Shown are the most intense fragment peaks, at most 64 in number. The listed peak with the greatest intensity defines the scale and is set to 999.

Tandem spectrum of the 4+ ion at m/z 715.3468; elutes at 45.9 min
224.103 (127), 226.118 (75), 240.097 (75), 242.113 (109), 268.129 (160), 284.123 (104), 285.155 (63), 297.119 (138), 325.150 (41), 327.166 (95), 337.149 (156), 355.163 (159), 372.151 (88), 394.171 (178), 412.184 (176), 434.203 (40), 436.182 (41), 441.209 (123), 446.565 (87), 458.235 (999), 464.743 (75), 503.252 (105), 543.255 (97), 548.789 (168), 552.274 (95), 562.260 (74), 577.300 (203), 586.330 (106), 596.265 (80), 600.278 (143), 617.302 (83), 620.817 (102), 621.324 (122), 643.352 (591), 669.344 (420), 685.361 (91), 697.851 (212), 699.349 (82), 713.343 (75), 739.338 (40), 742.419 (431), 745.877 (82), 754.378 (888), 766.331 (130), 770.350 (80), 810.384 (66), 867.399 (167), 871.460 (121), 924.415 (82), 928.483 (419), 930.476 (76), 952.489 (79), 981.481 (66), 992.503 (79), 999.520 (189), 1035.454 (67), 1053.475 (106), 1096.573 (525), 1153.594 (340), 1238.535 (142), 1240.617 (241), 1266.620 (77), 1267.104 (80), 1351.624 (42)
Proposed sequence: GEQGPP[Oxidation]GPP[Oxidation]GFQGLP[Oxidation]GPSGPAGEVGKPGER
Match probability: 0.60
Fragment assignments:
458.24: y4
754.38: y16^2+
643.35: y6
1096.57: y11
742.42: y7
669.34: y14^2+
928.48: y9
1153.59: y12
1240.62: y13
697.85: y15^2+
577.30: y12^2+
999.52: y10
412.18: int EQGP
548.79: y11^2+
268.13: int GPP[Oxidation]
355.16: int P[Oxidation]GPS
600.28: int PP[Oxidation]GFQG
1238.54: b13
297.12: b3-H2O
224.10: int GPS-H2O
441.21: y4-NH3
621.32: y13^2+ M+1
871.46: y8
242.11: int GPS
586.33: y5
503.25: y16^3+
284.12: int PGE
620.82: y13^2+
543.26: int PP[Oxidation]GFQ
372.15: b4
446.57: y14^3+
226.12: int GPA
464.74: y9^2+
1035.45: b11-H2O
285.16: y5-NH3^2+
1351.62: b14
325.15: int GPP[Oxidation]G

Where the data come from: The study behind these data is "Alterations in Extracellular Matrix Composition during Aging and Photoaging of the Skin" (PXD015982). Organism(s): Homo sapiens. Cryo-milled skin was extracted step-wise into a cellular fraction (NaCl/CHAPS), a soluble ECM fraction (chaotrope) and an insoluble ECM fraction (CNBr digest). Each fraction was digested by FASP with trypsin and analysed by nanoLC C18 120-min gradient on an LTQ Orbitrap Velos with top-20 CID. Sample conditions: material: skin, inner arm (sun-protected); extract: insoluble ECM fraction (CNBr digest). Digestion enzyme: trypsin. Source instrument: LTQ Orbitrap Velos.